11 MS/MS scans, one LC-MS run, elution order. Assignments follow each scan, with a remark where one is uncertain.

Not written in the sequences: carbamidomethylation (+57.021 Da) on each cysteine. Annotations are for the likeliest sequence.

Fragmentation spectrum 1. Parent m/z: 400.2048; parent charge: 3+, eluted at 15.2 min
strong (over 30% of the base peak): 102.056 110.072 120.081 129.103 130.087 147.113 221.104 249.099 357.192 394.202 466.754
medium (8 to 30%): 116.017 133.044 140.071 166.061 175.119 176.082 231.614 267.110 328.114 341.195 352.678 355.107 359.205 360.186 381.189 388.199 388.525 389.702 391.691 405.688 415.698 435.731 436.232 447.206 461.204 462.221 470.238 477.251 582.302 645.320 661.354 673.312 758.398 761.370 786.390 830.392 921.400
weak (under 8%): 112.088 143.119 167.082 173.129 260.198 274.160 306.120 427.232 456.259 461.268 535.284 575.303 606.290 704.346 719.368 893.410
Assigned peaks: {"147.113": "y1", "260.198": "y2", "477.251": "y4", "606.290": "y5", "719.368": "y6", "466.754": "y8++", "535.284": "y9++", "357.192": "y9+++", "267.110": "b2", "129.103": "y1-H2O", "130.087": "y1-NH3", "249.099": "b2-H2O", "306.120": "b3-H2O", "462.221": "b4-H2O", "231.614": "b4-H2O++", "575.303": "b5-H2O", "704.346": "b6-H2O", "352.678": "b6-H2O++", "761.370": "b7-H2O", "381.189": "b7-H2O++", "921.400": "b8-H2O", "461.204": "b8-H2O++", "102.056": "a1", "394.202": "p-H2O+++", "456.259": "internal GRLE", "110.072": "Imm-H", "112.088": "Imm-R-NH3", "133.044": "Imm-C(cam)"}
Proposed peptides:
1. EHGRLEGCLK (confident)
Molecular formula: C49H83N17O16S; Precursor error: +0.1 ppm; Protein: C-type lectin domain family 11 member A (CLEC11A, Q9Y240); Position in protein: 170-179; Organism: Homo sapiens

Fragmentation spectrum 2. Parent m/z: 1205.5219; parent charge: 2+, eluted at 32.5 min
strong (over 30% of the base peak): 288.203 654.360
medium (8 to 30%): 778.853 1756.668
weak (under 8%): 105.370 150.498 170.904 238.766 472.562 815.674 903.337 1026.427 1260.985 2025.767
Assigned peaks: {"288.203": "y2", "654.360": "y6", "778.853": "y15++", "1756.668": "b17"}
Proposed peptides:
1. [Acetyl]-SSPQAPEDGQGCGDRGDPPGDLR (possible)

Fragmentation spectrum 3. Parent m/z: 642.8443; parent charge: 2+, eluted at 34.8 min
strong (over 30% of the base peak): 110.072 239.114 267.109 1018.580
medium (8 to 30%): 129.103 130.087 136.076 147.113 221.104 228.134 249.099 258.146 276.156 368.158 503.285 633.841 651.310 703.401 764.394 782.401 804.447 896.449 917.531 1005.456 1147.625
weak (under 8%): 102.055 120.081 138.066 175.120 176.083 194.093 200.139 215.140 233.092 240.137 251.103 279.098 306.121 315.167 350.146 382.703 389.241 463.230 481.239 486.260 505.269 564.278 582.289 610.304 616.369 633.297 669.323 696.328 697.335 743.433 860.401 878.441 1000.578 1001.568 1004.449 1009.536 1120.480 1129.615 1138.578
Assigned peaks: {"147.113": "y1", "276.156": "y2", "389.241": "y3", "503.285": "y4", "616.369": "y5", "703.401": "y6", "804.447": "y7", "917.531": "y8", "1018.580": "y9", "1147.625": "y10", "267.109": "b2", "368.158": "b3", "481.239": "b4", "582.289": "b5", "669.323": "b6", "782.401": "b7", "896.449": "b8", "1009.536": "b9", "505.269": "b9++", "1138.578": "b10", "129.103": "y1-H2O", "130.087": "y1-NH3", "258.146": "y2-H2O", "486.260": "y4-NH3", "1000.578": "y9-H2O", "1129.615": "y10-H2O", "249.099": "b2-H2O", "350.146": "b3-H2O", "463.230": "b4-H2O", "564.278": "b5-H2O", "651.310": "b6-H2O", "764.394": "b7-H2O", "382.703": "b7-H2O++", "878.441": "b8-H2O", "239.114": "a2", "633.841": "p-H2O++", "200.139": "internal LN-CO", "215.140": "internal TL", "228.134": "internal LN", "315.167": "internal SLN", "102.055": "Imm-E", "110.072": "Imm-H"}
Proposed peptides:
1. HETLTSLNLEK (confident)
Molecular formula: C55H93N15O20; Precursor error: +1.5 ppm; Protein: Protein FAM162A (FAM162A, Q96A26); Position in protein: 129-139; Organism: Homo sapiens

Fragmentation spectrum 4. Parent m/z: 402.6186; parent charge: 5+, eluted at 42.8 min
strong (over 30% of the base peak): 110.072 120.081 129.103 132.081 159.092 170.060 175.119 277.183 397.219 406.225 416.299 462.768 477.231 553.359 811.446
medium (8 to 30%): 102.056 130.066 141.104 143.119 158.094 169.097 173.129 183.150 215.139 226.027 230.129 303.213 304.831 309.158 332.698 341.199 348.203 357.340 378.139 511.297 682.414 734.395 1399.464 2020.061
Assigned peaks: {"175.119": "y1", "303.213": "y2", "416.299": "y3", "553.359": "y4", "277.183": "y4++", "811.446": "y6", "406.225": "y6++", "462.768": "y7++", "511.297": "y8++", "341.199": "y8+++", "158.094": "y1-NH3", "332.698": "y5-H2O++", "397.219": "y6-H2O++", "230.129": "a2", "141.104": "internal PA-CO", "169.097": "internal PA", "102.056": "Imm-E", "110.072": "Imm-H", "120.081": "Imm-F", "159.092": "Imm-W"}
Proposed peptides:
1. WAEKPAFGTPLEEHLKR (probable)
Molecular formula: C93H141N25O25; Precursor error: +1.8 ppm; Protein: Rho GTPase-activating protein 17 (ARHGAP17, Q68EM7); Position in protein: 244-260; Organism: Homo sapiens

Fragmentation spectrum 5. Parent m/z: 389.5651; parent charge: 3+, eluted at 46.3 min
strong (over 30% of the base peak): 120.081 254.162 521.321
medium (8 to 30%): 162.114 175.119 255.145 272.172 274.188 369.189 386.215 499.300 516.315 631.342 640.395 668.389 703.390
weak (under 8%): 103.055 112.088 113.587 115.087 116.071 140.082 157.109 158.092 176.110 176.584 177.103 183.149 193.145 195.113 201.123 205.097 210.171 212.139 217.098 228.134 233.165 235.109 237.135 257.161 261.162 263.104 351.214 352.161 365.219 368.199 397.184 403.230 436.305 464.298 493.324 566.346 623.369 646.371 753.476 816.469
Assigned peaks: {"175.119": "y1", "272.172": "y2", "386.215": "y3", "499.300": "y4", "157.109": "y1-H2O", "158.092": "y1-NH3", "254.162": "y2-H2O", "255.145": "y2-NH3", "112.088": "Imm-R-NH3"}
Proposed peptides:
1. LICPAILNPR (probable)
Molecular formula: C52H91N15O13S; Precursor error: +8.0 ppm; Protein: Ras GTPase-activating protein 1 (RASA1, P20936); Position in protein: 904-913; Organism: Homo sapiens

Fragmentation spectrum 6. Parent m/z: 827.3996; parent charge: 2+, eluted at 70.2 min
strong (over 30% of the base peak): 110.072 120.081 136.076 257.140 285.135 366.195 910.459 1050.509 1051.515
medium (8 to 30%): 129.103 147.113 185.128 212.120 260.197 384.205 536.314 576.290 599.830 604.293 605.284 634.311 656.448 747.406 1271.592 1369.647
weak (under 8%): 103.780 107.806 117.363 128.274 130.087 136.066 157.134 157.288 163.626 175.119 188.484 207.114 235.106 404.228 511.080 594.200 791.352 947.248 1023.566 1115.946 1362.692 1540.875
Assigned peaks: {"147.113": "y1", "260.197": "y2", "536.314": "y4", "1050.509": "y9", "1369.647": "y12", "285.135": "b2", "384.205": "b3", "604.293": "b5", "129.103": "y1-H2O", "130.087": "y1-NH3", "634.311": "y5-NH3", "366.195": "b3-H2O", "257.140": "a2", "576.290": "a5", "110.072": "Imm-H", "120.081": "Imm-F", "136.076": "Imm-Y", "1051.515": "y9 M+1"}
Proposed peptides:
1. HFVGYPTNSDFELK (probable)
Molecular formula: C77H108N18O23; Precursor error: +0.7 ppm; Protein: Prostaglandin reductase 1 (PTGR1, Q14914); Position in protein: 12-25; Organism: Homo sapiens

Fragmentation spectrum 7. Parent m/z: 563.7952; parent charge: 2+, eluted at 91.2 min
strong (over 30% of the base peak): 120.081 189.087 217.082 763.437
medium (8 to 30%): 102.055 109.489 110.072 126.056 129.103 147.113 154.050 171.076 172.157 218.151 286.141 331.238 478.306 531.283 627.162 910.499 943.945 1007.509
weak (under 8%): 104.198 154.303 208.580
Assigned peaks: {"147.113": "y1", "218.151": "y2", "331.238": "y3", "478.306": "y4", "763.437": "y7", "910.499": "y8", "217.082": "b2", "129.103": "y1-H2O", "189.087": "a2", "286.141": "internal GEV", "102.055": "Imm-E", "120.081": "Imm-F"}
Proposed peptides:
1. SEFGEVFLAK (confident)
Molecular formula: C53H79N11O16; Precursor error: +4.6 ppm; Protein: Inactive tyrosine-protein kinase 7 (PTK7, Q13308); Position in protein: 805-814; Organism: Homo sapiens

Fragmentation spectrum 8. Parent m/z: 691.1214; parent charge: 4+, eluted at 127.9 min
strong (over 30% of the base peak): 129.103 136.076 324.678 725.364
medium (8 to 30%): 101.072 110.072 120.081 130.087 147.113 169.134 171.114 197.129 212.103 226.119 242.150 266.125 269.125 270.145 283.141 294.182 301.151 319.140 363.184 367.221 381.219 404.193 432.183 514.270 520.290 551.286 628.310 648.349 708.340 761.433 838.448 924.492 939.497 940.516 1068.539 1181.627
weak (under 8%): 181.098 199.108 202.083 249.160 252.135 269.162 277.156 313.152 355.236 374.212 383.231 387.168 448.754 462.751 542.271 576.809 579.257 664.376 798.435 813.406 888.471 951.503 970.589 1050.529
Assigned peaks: {"147.113": "y1", "294.182": "y2", "514.270": "y4", "628.310": "y5", "725.364": "y6", "363.184": "y6++", "838.448": "y7", "939.497": "y8", "1068.539": "y9", "1181.627": "y10", "813.406": "y14++", "197.129": "b2", "374.212": "b7++", "129.103": "y1-H2O", "130.087": "y1-NH3", "277.156": "y2-NH3", "708.340": "y6-NH3", "1050.529": "y9-H2O", "169.134": "a2", "171.114": "internal PT-CO", "181.098": "internal PT-H2O", "199.108": "internal PT", "202.083": "internal SN", "212.103": "internal PN", "242.150": "internal QL", "252.135": "internal PTA-H2O", "266.125": "internal HQ", "269.125": "internal PNG", "270.145": "internal PTA", "383.231": "internal PTAI", "520.290": "internal PTAIH", "542.271": "internal HQLY", "579.257": "internal PNGYF", "648.349": "internal PTAIHQ", "101.072": "Imm-Q", "110.072": "Imm-H", "120.081": "Imm-F", "136.076": "Imm-Y"}
Proposed peptides:
1. VPTAIHQLYLDSNKIETIPNGYFK (confident)
Molecular formula: C128H197N31O37; Precursor error: +2.8 ppm; Protein: Prolargin (PRELP, P51888); Position in protein: 240-263; Organism: Homo sapiens

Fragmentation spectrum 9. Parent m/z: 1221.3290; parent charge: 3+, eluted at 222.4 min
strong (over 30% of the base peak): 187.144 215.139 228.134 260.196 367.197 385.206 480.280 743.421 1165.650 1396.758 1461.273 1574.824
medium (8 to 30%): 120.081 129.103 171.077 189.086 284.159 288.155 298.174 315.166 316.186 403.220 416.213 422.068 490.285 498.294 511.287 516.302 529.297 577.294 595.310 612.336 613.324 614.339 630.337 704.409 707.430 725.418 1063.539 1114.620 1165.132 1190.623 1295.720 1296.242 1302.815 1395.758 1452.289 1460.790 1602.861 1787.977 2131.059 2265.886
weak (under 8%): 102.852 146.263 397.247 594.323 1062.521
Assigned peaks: {"260.196": "y2", "490.285": "y4", "704.409": "y6", "1062.521": "y9", "1190.623": "y10", "1602.861": "y14", "1114.620": "y21++", "1165.132": "y22++", "1395.758": "y26++", "215.139": "b2", "316.186": "b3", "403.220": "b4", "516.302": "b5", "630.337": "b6", "743.421": "b7", "129.103": "y1-H2O", "298.174": "b3-H2O", "385.206": "b4-H2O", "498.294": "b5-H2O", "612.336": "b6-H2O", "613.324": "b6-NH3", "725.418": "b7-H2O", "1574.824": "b15-H2O", "187.144": "a2", "171.077": "internal TS-H2O", "189.086": "internal TS", "228.134": "internal LN", "315.166": "internal SLN", "416.213": "internal TSLN", "120.081": "Imm-F"}
Proposed peptides:
1. TLTSLNIESNFITGTGILALVEALKENDTLTEIK (probable)
Molecular formula: C162H273N39O56; Precursor error: -1.7 ppm; Protein: Tropomodulin-2 (TMOD2, Q9NZR1); Position in protein: 255-288; Organism: Homo sapiens

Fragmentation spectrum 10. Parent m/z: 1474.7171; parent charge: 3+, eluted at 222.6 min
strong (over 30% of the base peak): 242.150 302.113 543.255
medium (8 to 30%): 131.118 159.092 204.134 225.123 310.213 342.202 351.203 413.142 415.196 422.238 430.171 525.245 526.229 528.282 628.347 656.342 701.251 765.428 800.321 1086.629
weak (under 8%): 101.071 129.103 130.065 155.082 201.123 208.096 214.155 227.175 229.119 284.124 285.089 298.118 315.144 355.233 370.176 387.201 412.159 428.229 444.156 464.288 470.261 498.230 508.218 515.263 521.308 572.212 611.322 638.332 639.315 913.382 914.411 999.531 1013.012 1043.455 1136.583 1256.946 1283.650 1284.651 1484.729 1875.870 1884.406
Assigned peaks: {"204.134": "y2", "351.203": "y3", "422.238": "y4", "521.308": "y5", "765.428": "y7", "999.531": "y9", "1136.583": "y10", "1283.650": "y11", "242.150": "b2", "428.229": "b3", "543.255": "b4", "656.342": "b5", "129.103": "y1-H2O", "225.123": "b2-NH3", "525.245": "b4-H2O", "526.229": "b4-NH3", "638.332": "b5-H2O", "639.315": "b5-NH3", "214.155": "a2", "515.263": "a4", "628.347": "a5", "155.082": "internal PG", "201.123": "internal SL", "227.175": "internal LL", "229.119": "internal DI", "284.124": "internal PGE", "302.113": "internal WD", "315.144": "internal QW", "342.202": "internal EVI", "415.196": "internal WDI", "430.171": "internal QWD", "444.156": "internal PGEC", "470.261": "internal QEVI", "572.212": "internal PGECQ", "701.251": "internal PGECQE", "101.071": "Imm-Q", "159.092": "Imm-W", "1284.651": "y11 M+1"}
Proposed peptides:
1. LQWDIPGECQEVIETSLNTANLLANDVDFHSFPFVAFGK (probable)
Molecular formula: C201H297N49O62S; Precursor error: -0.4 ppm; Protein: Carnitine O-palmitoyltransferase 1, liver isoform (CPT1A, P50416); Position in protein: 518-556; Organism: Homo sapiens

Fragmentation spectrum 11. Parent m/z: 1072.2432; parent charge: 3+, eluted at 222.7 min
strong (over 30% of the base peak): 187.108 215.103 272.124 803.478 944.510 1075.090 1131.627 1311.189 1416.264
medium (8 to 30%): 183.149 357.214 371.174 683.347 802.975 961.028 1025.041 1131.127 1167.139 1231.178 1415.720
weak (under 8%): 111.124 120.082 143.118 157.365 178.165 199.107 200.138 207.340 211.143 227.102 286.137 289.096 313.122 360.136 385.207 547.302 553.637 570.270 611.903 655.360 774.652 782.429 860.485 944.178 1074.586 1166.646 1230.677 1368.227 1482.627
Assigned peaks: {"802.975": "y14++", "860.485": "y15++", "1025.041": "y18++", "1074.586": "y19++", "1131.127": "y20++", "1230.677": "y22++", "215.103": "b2", "272.124": "b3", "385.207": "b4", "1415.720": "b26++", "187.108": "a2", "357.214": "a4", "360.136": "internal CQA", "371.174": "internal PLC", "570.270": "internal PLCQA", "1131.627": "y20++ M+1"}
Proposed peptides:
1. DVGLPLCQALVEAEDGNPDRVLELLLPIR (probable)
Molecular formula: C141H236N38O45S; Precursor error: +0.3 ppm; Protein: Tetratricopeptide repeat protein 38 (TTC38, Q5R3I4); Position in protein: 374-402; Organism: Homo sapiens

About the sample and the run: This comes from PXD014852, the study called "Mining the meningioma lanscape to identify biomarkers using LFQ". Sample: Homo sapiens. Sample details: material: brain tumor tissue; clinical group: meningioma. Digestion of the proteins employed trypsin. Spectra were acquired by HCD fragmentation; the instrument was Q Exactive.